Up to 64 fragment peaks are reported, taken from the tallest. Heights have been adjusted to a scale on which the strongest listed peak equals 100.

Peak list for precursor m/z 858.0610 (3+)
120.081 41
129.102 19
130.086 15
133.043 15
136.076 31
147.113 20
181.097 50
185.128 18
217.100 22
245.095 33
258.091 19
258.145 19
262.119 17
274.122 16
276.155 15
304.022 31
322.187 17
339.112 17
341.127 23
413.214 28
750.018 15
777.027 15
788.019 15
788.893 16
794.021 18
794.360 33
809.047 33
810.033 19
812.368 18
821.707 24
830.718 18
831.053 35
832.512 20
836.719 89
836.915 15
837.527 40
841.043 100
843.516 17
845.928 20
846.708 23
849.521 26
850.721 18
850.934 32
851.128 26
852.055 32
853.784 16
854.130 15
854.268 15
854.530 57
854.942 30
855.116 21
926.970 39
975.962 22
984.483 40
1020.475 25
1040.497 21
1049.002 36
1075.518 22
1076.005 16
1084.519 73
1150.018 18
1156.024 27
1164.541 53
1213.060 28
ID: no confident match
Neutral mass: 2571.161 Da

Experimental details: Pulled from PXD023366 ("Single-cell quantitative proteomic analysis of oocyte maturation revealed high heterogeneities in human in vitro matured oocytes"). Taxon: Homo sapiens. Recorded for this sample: material: oocyte (single cell); time: metaphase II; treatment: in vitro maturation. The digest was prepared with trypsin. Fragmentation: HCD; instrument: Q Exactive HF.